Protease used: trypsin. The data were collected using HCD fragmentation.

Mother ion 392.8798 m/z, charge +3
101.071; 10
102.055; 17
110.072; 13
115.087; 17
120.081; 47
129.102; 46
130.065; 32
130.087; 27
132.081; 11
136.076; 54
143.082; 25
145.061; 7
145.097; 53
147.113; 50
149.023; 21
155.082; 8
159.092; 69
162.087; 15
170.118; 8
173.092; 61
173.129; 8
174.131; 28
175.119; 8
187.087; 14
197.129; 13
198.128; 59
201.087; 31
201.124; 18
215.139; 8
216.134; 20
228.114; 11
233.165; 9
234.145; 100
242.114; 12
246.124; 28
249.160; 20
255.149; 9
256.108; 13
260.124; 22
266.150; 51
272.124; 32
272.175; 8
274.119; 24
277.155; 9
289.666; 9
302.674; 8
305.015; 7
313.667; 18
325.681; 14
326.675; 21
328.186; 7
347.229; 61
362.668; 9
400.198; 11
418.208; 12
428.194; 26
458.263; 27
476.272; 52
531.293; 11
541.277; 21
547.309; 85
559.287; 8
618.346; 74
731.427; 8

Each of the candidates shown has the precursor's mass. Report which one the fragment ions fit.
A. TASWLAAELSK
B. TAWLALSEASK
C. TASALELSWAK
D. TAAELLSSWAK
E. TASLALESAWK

A, TASWLAAELSK. The counts of b and y ions that match are 10 for A, 3 for B, 4 for C, 2 for D and 3 for E.

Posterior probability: 99%
Fragment ions: {"102.06": "Imm-E", "115.09": "int AA-28", "129.10": "y1-18", "130.09": "y1-17", "143.08": "int AA", "145.10": "a2", "147.11": "y1", "155.08": "b2-18", "159.09": "Imm-W", "173.09": "b2", "173.13": "int LS-28", "201.09": "int AE", "201.12": "int LS", "216.13": "y2-18", "234.15": "y2", "242.11": "b3-18", "246.12": "int SW-28", "256.11": "int SW-18", "260.12": "b3", "272.12": "int AAE", "274.12": "int SW", "347.23": "y3", "428.19": "b4-18", "458.26": "y4-18", "476.27": "y4", "531.29": "a5", "541.28": "b5-18", "547.31": "y5", "559.29": "b5", "618.35": "y6", "731.43": "y7"}